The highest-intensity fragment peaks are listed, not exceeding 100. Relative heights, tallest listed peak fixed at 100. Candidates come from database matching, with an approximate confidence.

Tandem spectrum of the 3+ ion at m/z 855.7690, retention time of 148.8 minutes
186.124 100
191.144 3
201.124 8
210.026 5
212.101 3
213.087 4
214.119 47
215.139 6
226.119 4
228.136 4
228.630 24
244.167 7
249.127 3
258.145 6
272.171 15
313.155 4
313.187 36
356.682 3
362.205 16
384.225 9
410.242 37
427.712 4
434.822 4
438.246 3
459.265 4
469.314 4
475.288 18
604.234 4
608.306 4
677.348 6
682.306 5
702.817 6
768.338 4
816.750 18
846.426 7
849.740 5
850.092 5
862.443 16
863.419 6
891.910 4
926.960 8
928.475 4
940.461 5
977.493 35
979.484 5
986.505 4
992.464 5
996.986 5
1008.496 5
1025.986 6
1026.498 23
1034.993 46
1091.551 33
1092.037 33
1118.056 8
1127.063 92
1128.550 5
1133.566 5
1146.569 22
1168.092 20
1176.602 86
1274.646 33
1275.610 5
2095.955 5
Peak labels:
y(3) +SQK: 362.205
y(4) +L: 475.288
y(6) +SD: 677.348
y(7) +W: 863.419
y(8) +Y: 1026.498
y(14)^2+: 862.443
y(15)^2+ +E: 926.960
y(16)^2+ +T: 977.493
y(17)^2+ +D: 1034.993
y(18)^2+ +L: 1091.551
y(19)^2+ +A: 1127.063
y(20)^2+ +V: 1176.602
b(2) +NV: 214.119
b(3) +V: 313.187
b(4) +A: 384.225
y(2)-NH3: 258.145
y(8)-H2O: 1008.496
y(17)-H2O^2+: 1025.986
y(19)-H2O^2+: 1118.056
y(20)-NH3^2+: 1168.092
b(17)-H2O^2+: 979.484
a(2): 186.124
parent-NH3^3+: 850.092
VT internal: 201.124
Putative peptide: NVVALDTEVTNNRIYWSDLSQK 0.99
Mods: none
Precursor error: -0.7 ppm
Source protein: Low-density lipoprotein receptor (Ldlr, P35951)
Residues: 429-450
Observed mass: 2564.285 Da

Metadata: Material from Mus musculus was analysed. The study asks how the mRNA-binding protein CLUH organises mitochondrial metabolism in liver cells in response to nutrients. Label-free proteomics compared primary hepatocytes from liver-specific Cluh knockout mice and wild-type littermates, under basal glucose-rich medium and after 2 h of HBSS starvation. Experimental condition: material: primary hepatocytes; genotype: liver-specific Cluh knockout. Peptides were generated by digestion with trypsin. The instrument was Q Exactive, and the fragmentation method was HCD.